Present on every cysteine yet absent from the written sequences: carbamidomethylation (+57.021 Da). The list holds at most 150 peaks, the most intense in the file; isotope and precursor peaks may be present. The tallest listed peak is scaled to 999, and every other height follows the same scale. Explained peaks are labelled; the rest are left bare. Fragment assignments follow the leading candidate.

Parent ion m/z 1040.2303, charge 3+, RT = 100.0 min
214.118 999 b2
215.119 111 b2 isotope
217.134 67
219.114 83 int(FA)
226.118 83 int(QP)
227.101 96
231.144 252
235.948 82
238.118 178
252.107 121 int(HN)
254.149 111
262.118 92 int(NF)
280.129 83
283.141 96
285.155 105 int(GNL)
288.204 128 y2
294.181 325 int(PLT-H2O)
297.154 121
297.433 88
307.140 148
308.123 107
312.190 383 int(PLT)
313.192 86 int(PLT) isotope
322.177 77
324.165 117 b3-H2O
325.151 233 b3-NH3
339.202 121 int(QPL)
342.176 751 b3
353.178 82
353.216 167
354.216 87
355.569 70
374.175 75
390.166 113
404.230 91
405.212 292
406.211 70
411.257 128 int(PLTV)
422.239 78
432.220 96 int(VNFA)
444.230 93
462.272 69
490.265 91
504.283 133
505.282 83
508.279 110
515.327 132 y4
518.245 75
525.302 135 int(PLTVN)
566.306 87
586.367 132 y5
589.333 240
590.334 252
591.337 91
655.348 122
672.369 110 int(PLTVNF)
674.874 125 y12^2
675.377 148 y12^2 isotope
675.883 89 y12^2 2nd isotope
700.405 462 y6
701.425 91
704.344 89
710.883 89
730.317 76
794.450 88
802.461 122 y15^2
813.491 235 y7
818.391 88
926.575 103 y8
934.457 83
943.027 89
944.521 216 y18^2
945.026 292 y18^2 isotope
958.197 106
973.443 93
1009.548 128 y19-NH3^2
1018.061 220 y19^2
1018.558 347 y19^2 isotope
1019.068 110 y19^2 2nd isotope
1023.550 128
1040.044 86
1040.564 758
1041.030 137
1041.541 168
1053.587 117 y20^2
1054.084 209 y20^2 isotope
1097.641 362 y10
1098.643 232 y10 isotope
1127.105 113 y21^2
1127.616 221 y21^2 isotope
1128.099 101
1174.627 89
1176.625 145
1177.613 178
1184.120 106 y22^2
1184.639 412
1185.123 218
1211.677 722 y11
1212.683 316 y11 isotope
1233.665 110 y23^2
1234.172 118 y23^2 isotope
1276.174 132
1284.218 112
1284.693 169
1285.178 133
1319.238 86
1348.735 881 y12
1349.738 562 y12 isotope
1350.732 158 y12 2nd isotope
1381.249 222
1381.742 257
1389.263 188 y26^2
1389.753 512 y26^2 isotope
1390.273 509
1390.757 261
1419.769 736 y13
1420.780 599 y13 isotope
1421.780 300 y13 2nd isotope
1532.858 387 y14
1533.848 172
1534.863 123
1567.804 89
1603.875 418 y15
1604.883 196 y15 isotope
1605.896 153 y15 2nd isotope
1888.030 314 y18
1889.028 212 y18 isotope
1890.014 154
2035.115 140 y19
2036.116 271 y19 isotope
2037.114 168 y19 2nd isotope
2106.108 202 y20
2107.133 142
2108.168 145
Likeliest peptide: NVQPLTVNFAFGNLALAHNGNLINAQVLR
Certainty: 99%
Monoisotopic mass: 3117.6836 Da
Precursor error: -4.7 ppm
Explained intensity: 61%
Bond coverage: 20 of 28
Neutral mass: 3117.669 Da

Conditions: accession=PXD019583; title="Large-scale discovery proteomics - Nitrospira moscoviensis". Sample source (organism): Nitrospira moscoviensis. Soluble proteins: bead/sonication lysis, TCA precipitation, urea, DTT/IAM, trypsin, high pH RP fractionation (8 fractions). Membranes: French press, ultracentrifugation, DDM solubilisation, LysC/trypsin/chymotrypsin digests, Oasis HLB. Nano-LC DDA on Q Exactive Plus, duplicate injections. Sample conditions: run type: fraction series; strain: M-1; genome: NZ_CP011801.1; material: cells; medium: NOB mineral salts medium with nitrite; setting: membrane bioreactor, steady state; extract: soluble protein fraction, high pH reversed-phase fractionated; fraction: high pH fraction 8. The digestion used trypsin.